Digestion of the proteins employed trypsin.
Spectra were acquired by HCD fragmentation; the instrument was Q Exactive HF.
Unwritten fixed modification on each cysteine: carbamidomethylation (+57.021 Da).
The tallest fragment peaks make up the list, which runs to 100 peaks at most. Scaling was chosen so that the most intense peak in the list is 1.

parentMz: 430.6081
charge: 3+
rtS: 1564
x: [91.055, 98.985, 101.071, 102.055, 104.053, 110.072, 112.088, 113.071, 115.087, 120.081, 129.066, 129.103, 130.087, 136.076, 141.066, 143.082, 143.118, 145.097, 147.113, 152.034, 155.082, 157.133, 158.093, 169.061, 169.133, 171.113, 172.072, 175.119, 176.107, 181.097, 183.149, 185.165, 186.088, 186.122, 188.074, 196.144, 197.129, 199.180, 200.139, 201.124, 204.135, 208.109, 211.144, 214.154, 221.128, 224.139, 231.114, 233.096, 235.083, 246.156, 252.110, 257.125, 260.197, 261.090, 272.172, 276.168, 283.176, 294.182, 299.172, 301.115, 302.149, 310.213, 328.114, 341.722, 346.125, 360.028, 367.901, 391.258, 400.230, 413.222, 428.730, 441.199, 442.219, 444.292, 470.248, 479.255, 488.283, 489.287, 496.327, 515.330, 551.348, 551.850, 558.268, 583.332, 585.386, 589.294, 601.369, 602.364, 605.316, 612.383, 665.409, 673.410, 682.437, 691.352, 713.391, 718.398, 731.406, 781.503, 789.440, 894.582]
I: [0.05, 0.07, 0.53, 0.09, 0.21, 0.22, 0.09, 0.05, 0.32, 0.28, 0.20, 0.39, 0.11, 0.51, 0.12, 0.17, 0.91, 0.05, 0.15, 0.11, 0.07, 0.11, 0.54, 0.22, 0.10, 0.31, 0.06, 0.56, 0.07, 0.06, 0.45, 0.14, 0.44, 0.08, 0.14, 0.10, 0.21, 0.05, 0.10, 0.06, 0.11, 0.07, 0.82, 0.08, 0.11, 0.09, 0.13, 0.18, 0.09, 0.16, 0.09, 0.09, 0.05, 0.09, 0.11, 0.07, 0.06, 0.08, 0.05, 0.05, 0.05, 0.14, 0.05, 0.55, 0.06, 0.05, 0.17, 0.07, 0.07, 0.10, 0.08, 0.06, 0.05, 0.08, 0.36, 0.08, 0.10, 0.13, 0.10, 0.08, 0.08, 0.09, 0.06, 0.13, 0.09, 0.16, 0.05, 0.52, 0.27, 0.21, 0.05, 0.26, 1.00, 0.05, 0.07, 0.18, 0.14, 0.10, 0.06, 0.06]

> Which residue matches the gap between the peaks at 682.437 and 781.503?
A residue mass of 99.068, that of valine (V), matches the observed gap of 99.066.

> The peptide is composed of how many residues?
Length: 12 residues.

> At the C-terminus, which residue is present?
R = arginine.

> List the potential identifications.
GLQPLVPGKKPR
Certainty: very strong

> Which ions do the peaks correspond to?
* 101.071 = Imm-Q
* 112.088 = Imm-R-NH3
* 143.118 = a2
* 158.093 = y1-NH3
* 171.113 = b2
* 175.119 = y1
* 272.172 = y2
* 283.176 = PGK internal
* 299.172 = b3
* 310.213 = PLV internal
* 341.722 = y6++
* 391.258 = y7++
* 496.327 = y9++
* 585.386 = y5
* 665.409 = y6-NH3
* 682.437 = y6
* 781.503 = y7
* 894.582 = y8

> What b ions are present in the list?
b2 and b3.

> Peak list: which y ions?
y1, y2, y5, y6, y7, y8 and y9.

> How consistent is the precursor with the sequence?
A theoretical m/z of 430.6066 puts the error at +3.5 ppm.